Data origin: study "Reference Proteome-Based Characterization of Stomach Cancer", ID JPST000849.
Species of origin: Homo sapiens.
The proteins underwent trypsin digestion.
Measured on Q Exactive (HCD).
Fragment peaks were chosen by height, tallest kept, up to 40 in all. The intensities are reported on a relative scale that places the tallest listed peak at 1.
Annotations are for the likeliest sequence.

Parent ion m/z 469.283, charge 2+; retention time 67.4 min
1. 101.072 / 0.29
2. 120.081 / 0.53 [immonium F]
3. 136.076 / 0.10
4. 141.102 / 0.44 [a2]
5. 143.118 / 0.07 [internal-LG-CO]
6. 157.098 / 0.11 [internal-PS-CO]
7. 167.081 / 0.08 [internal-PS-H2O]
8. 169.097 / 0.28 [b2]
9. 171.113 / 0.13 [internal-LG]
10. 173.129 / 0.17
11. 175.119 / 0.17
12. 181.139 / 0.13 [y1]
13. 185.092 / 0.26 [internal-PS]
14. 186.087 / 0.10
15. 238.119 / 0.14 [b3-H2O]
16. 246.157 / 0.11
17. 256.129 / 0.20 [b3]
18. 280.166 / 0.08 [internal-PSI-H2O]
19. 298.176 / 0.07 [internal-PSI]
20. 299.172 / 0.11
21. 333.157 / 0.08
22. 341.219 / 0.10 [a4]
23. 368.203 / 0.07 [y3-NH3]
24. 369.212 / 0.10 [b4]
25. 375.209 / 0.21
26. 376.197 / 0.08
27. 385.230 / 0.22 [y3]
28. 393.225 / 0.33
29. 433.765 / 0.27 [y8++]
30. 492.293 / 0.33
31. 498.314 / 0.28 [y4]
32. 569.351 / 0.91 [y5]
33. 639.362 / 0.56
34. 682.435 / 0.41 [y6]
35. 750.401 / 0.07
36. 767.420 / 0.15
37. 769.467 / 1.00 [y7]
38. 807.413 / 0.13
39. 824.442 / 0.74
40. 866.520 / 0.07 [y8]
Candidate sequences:
1) APSIALGFR(+6), 99%
Modifications: a heavy SILAC label on R9; Formula: C37[13C]6H70N12O11; Monoisotopic mass: 936.5488 Da; Backbone bonds with an ion: 7 of 8; Protein match: Major facilitator superfamily domain-containing protein 10 (MFSD10, Q14728); Protein positions: 232-240; Protein's organism: Homo sapiens; Precursor neutral mass: 936.551 Da